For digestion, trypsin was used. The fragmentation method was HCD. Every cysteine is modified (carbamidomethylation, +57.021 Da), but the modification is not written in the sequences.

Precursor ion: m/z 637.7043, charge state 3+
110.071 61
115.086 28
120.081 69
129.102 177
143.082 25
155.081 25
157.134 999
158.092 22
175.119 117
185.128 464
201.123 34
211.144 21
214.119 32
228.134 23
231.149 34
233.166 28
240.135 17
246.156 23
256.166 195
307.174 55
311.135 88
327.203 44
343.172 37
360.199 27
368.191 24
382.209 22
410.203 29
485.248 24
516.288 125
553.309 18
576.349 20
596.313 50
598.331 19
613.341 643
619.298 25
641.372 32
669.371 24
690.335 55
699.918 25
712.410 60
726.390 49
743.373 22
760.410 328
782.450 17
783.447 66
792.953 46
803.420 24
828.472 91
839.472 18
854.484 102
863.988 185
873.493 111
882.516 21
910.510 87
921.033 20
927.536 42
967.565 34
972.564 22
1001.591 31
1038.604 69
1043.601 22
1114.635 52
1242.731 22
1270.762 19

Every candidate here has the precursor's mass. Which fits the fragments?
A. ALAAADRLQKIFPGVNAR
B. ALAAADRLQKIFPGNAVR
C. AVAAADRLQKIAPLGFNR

Choice A, ALAAADRLQKIFPGVNAR. Matched b and y ions per candidate: 22 for A, 20 for B and 1 for C.

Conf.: confident
Fragment assignments:
  175.119 y1
  246.156 y2
  360.199 y3
  516.288 y5
  613.341 y6
  307.174 y6++
  760.410 y7
  873.493 y8
  1001.591 y9
  1242.731 y11
  699.918 y12++
  792.953 y14++
  828.472 y15++
  863.988 y16++
  185.128 b2
  256.166 b3
  327.203 b4
  669.371 b7
  782.450 b8
  910.510 b9
  1038.604 b10
  576.349 b11++
  158.092 y1-NH3
  343.172 y3-NH3
  596.313 y6-NH3
  641.372 b12-NH3++
  157.134 a2
  882.516 a9
  115.086 internal AA-CO
  143.082 internal AA
  155.081 internal PG
  214.119 internal VN
  368.191 internal PGVN
  120.081 Imm-F